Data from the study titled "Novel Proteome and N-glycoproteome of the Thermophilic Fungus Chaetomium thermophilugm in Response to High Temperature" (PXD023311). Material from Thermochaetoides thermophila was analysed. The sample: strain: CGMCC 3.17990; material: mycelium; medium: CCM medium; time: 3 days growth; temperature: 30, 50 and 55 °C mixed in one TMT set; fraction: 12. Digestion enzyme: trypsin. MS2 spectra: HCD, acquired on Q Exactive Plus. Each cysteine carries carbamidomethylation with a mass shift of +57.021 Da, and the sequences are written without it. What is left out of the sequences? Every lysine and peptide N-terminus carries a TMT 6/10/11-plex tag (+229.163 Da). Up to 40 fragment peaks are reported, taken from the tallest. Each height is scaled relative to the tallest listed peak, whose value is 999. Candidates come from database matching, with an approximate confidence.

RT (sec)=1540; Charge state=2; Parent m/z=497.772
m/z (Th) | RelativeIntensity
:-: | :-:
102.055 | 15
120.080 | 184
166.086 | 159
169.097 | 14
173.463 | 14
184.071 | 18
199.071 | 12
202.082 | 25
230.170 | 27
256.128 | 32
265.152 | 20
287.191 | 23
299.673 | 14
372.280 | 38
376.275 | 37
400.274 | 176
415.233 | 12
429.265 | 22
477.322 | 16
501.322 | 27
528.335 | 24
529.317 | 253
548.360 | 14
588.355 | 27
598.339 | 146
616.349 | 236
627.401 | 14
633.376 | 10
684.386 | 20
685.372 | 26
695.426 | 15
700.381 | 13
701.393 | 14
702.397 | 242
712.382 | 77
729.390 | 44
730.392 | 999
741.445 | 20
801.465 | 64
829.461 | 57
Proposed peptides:
* GIESNVF (99%)
Monoisotopic mass: 993.5334 Da | Share of listed intensity explained: 88% | Bonds covered: 6 of 6 | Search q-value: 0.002 | Organism: Chaetomium thermophilum | Measured neutral mass: 993.529 Da | Specificity: one end was not made by the enzyme | Order not fixed by the main ion series: none
Explained peaks: Imm-E (102.055) | Imm-F (120.080) | y1 (166.086) | internal-SN-H2O (184.071) | internal-SN (202.082) | intact tag (230.170) | y2 (265.152) | b1 (287.191) | a2 (372.280) | b2 (400.274) | a3 (501.322) | b3 (529.317) | a4 (588.355) | b4-H2O (598.339) | b4 (616.349) | a5 (702.397) | b5-H2O (712.382) | b5 (730.392) | a6 (801.465) | b6 (829.461)